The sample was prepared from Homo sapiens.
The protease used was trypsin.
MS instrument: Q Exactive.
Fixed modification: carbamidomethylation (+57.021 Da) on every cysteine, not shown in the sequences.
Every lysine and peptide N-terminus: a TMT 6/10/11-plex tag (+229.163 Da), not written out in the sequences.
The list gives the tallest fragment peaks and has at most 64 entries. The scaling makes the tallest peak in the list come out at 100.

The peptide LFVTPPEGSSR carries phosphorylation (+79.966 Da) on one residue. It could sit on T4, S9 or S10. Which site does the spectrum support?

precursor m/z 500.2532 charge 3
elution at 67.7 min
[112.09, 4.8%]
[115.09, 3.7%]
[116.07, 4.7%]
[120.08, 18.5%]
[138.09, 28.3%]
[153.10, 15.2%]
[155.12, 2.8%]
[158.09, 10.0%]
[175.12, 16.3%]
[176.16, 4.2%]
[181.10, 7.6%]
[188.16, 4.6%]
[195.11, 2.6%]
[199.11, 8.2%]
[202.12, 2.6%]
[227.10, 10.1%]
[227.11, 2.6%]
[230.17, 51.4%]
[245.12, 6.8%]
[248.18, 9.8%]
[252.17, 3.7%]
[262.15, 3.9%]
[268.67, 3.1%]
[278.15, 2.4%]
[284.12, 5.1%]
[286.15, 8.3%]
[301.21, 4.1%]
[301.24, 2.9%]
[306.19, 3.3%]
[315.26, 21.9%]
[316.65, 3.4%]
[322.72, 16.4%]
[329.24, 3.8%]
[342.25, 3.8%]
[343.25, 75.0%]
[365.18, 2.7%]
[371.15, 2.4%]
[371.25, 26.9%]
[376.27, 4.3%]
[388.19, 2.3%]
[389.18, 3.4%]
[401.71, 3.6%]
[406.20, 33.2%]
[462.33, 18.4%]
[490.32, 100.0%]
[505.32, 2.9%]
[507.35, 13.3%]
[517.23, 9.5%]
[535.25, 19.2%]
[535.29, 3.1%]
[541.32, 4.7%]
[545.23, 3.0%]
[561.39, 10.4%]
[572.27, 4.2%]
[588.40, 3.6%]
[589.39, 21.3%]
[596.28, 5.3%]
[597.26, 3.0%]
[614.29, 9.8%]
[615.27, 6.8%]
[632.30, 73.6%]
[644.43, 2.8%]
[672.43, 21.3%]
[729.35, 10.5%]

Ion evidence (y4 at 406.20, y5 at 535.25 and y6 at 632.30) fits T4, not S9. What is seen for y4 at 406.20, y5 at 535.25 and y6 at 632.30 fits T4 and does not fit S10. Assigned site T4: LFVT[Phospho]PPEGSSR.

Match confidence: 99%
Labelled peaks: 490.32 [b2] | 343.25 [b1] | 632.30 [y6] | 230.17 [cleaved tag] | 406.20 [y4] | 315.26 [a1] | 589.39 [b3] | 672.43 [b4-H3PO4] | 535.25 [y5] | 120.08 [F immonium] | 462.33 [a2] | 175.12 [y1] | 729.35 [y7] | 561.39 [a3] | 227.10 [PE internal] | 158.09 [y1-NH3] | 614.29 [y6-H2O] | 517.23 [y5-H2O] | 199.11 [PE-CO internal] | 615.27 [y6-NH3] | 245.12 [y2-NH3] | 284.12 [PEG internal] | 112.09 [R-NH3 immonium] | 262.15 [y2] | 316.65 [y6^2+] | 389.18 [y4-NH3] | 365.18 [y7^2+] | 195.11 [PP internal] | 371.15 [PEGS internal] | 388.19 [y4-H2O]